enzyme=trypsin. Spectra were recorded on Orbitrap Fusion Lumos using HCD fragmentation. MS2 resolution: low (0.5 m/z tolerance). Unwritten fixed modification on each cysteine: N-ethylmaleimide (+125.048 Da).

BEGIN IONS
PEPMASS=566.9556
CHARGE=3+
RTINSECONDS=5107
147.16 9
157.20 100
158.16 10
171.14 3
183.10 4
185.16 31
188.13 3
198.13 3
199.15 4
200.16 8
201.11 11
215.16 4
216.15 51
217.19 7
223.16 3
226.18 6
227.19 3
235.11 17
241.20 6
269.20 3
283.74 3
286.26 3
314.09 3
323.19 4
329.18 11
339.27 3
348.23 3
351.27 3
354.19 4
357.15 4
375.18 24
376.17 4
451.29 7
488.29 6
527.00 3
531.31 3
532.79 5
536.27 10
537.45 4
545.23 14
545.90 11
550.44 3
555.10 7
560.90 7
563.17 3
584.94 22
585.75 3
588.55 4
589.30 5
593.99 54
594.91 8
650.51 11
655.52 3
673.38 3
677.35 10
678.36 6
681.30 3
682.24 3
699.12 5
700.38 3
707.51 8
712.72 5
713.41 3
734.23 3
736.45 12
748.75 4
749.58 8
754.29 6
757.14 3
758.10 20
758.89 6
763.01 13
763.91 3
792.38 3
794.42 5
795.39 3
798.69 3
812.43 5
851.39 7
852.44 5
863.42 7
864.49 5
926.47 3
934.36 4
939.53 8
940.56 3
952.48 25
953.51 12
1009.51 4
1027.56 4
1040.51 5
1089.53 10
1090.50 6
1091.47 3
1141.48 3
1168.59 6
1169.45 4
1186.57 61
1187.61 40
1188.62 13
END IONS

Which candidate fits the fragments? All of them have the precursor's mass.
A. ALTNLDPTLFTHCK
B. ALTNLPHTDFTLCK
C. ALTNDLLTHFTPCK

B, which is ALTNLPHTDFTLCK. Matching b and y ions: 13 for A, 17 for B and 9 for C.

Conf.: 99%
Fragment annotation: 147.16 -> y1; 375.18 -> y2; 488.29 -> y3; 589.30 -> y4; 736.45 -> y5; 851.39 -> y6; 952.48 -> y7; 1089.53 -> y8; 545.23 -> y8^2; 1186.57 -> y9; 593.99 -> y9^2; 650.51 -> y10^2; 707.51 -> y11^2; 758.10 -> y12^2; 185.16 -> b2; 286.26 -> b3; 357.15 -> y2-18; 536.27 -> y8-18^2; 584.94 -> y9-18^2; 157.20 -> a2; 376.17 -> y2 iso1; 953.51 -> y7 iso1; 1090.50 -> y8 iso1; 1187.61 -> y9 iso1